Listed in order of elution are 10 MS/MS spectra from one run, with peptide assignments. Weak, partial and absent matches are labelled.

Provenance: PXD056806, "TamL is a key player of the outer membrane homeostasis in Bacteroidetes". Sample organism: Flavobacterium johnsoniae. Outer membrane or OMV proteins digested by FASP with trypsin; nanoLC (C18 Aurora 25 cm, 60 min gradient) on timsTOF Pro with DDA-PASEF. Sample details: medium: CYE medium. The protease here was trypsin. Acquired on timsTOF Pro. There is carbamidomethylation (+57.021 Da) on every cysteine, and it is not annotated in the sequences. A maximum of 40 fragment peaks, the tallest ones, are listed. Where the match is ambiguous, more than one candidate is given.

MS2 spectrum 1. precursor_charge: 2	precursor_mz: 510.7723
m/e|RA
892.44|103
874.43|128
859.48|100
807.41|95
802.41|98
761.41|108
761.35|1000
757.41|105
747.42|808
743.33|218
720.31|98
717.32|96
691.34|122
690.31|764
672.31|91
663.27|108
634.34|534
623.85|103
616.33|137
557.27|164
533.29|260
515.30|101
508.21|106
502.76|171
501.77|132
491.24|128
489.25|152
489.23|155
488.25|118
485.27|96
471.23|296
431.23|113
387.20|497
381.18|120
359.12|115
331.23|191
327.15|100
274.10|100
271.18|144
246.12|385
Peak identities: none
Proposed peptide: no peptide assigned
Observed mass: 1019.530 Da

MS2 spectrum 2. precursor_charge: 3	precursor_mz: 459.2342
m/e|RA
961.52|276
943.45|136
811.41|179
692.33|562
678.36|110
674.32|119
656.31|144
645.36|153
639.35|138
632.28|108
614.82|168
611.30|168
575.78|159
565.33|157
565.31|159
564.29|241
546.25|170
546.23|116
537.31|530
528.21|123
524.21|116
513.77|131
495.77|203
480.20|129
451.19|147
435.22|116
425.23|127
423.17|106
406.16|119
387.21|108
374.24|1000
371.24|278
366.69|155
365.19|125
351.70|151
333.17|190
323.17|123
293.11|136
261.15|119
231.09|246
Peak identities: y4 374.24; y5 537.31; b5-NH3 546.25; y11^2+ 614.82; b6-H2O 674.32; b6 692.33
Proposed peptide: FGKTEQ[+0.9840]FYLGGK (more likely than not, 65%)
Observed mass: 1374.681 Da

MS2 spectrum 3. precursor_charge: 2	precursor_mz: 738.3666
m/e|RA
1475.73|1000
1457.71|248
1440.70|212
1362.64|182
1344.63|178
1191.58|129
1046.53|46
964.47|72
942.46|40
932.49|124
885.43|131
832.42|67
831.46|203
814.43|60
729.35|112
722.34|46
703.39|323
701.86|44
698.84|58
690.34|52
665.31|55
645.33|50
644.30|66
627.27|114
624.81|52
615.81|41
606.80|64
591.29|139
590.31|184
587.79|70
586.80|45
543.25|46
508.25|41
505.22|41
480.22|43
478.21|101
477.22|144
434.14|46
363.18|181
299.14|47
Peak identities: y3 363.18; y4 477.22; y11-H2O^2+ 586.80; y5 590.31; b7-H2O 627.27; y6 703.39; parent-H2O^2+ 729.35; y7-NH3 814.43; y7 831.46; y8 932.49; y9 1046.53; y13-H2O 1344.63; y13 1362.64; parent 1475.73
Proposed peptide: IN[+0.9840]GGSNTQLLNGMR (more likely than not, 75%); alternatively INGGSN[+0.9840]TQLLNGMR (less likely, 15%)
Localization is not certain.
Observed mass: 1474.719 Da

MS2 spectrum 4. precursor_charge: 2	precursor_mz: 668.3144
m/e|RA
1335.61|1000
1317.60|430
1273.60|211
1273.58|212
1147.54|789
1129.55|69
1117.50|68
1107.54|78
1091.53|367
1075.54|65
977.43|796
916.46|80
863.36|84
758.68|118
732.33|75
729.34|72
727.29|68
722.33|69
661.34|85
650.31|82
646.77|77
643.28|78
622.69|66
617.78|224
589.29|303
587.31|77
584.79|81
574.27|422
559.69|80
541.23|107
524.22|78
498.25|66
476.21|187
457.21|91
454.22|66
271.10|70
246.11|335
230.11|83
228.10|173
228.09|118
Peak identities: b3-H2O 228.10; b3 246.11; y4 476.21; y11^2+ 574.27; y5 589.29; y12^2+ 617.78; y9 977.43; y11 1147.54; parent 1335.61
Proposed peptide: TSGLN[-17.0265]GSFIEGDR (more likely than not, 70%)
Observed mass: 1334.614 Da

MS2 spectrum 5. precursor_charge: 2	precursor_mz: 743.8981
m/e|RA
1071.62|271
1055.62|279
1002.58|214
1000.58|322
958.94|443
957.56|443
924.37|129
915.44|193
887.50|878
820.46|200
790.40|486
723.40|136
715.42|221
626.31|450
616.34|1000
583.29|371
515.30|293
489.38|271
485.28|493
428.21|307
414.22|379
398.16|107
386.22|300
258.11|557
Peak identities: y5 515.30; y6 616.34; y7 715.42; y9 887.50; y10 1000.58; y11 1071.62
Proposed peptide: GETQALATVTLGT[-18.0106]SR (less likely, 20%); alternatively GETQALATVTLGTS[-18.0106]R (less likely, 15%)
Localization is not certain.
Observed mass: 1485.782 Da

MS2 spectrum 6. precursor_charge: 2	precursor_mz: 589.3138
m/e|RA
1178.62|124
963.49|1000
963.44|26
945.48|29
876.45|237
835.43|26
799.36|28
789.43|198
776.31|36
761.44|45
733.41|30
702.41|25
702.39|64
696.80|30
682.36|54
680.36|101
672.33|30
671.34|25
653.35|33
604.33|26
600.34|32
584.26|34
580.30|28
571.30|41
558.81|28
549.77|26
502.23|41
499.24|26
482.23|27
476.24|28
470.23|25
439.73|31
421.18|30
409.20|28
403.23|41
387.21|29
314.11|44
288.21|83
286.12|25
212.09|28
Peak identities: y2 288.21; y3 403.23; b5 476.24; internal SWLD 502.23; parent-H2O^2+ 580.30; y5 702.39; y6 789.43; y7 876.45; y8-H2O 945.48; y8 963.49
Proposed peptide: TISSSWLDIR (almost certain, 99%)
Modifications: none | Calculated mass: 1176.6139 Da | Mass error: -0.7 ppm | Bond coverage: 6 of 9 | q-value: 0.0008 | Observed mass: 1176.613 Da | Termini: one end was not made by the enzyme

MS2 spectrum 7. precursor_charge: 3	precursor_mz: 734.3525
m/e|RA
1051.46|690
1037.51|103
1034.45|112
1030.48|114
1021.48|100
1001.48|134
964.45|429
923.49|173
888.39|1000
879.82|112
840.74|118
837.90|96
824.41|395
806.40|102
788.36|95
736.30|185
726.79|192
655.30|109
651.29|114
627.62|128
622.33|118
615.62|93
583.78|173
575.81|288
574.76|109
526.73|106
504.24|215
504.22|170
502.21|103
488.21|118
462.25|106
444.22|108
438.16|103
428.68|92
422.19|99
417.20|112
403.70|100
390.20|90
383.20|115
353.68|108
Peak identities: b7-H2O^2+ 403.70; b8^2+ 462.25; b10^2+ 575.81; y5-H2O 655.30; b7-H2O 806.40; b7 824.41; y7 888.39; b8 923.49; y8-NH3 1034.45; b9 1037.51; y8 1051.46
Proposed peptide: SRFFNATVNLYNTTWND[-18.0106]R (less likely, 15%); alternatively SRFFNATVNLYNTT[-18.0106]WNDR (less likely, 15%); alternatively SRFFNATVNLYNT[-18.0106]TWNDR (less likely, 5%)
Localization is not certain.
Observed mass: 2200.036 Da

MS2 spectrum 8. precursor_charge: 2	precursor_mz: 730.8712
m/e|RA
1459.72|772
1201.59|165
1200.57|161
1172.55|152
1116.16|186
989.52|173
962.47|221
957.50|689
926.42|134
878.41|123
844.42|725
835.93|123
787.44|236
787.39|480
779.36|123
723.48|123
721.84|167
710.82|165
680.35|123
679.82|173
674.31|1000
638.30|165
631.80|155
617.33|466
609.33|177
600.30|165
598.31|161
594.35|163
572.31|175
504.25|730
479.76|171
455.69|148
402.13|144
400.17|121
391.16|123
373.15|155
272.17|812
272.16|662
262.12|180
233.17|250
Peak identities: a2 233.17; internal FN 262.12; y2 272.17; internal FNE-H2O 373.15; internal FNE 391.16; b4 504.25; b5-NH3 600.30; b5 617.33; y6 674.31; y7 787.39; b7 787.44; y8 844.42; y9 957.50; b11-NH3 1172.55; y11 1200.57
Proposed peptide: LFNEIGLTEGDPR (almost certain, 99%)
Modifications: none | Calculated mass: 1459.7307 Da | Mass error: -2.0 ppm | Bond coverage: 6 of 12 | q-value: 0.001 | Observed mass: 1459.728 Da | Termini: one end was not made by the enzyme

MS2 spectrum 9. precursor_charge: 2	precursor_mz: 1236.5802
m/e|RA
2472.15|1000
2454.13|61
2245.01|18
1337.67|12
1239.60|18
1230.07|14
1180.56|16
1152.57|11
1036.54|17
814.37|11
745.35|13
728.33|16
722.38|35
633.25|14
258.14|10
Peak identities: y6 722.38; b7-NH3 728.33; b7 745.35; y9 1036.54; y11 1337.67; y19 2245.01; parent 2472.15
Proposed peptide: NLGLSMENFEWDSNIQNYGLK (highly likely, 90%)
Modifications: none | Calculated mass: 2471.1427 Da | Mass error: +1.3 ppm | Bond coverage: 5 of 20 | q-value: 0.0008 | Observed mass: 2471.146 Da | Termini: one end was not made by the enzyme

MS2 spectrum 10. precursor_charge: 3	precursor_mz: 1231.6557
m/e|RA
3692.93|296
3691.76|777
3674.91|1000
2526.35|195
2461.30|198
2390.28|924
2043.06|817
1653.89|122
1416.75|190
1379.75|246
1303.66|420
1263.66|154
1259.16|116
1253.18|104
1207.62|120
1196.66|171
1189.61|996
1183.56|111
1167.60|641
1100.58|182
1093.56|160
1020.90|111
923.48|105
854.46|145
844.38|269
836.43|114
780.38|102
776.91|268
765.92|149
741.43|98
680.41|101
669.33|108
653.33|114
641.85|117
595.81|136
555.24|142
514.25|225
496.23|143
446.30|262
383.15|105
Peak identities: y4 446.30; b6 514.25; b10 844.38; b13 1167.60; y11 1189.61; y24^2+ 1263.66; y12 1303.66; b15 1379.75; y13 1416.75; y19 2043.06; b25 2390.28; y24 2526.35; parent 3692.93
Proposed peptide: GAGTINGSDAPLILVDGVPTDLSLINPN[+0.9840]DIATMSVLK (more likely than not, 75%)
Observed mass: 3691.945 Da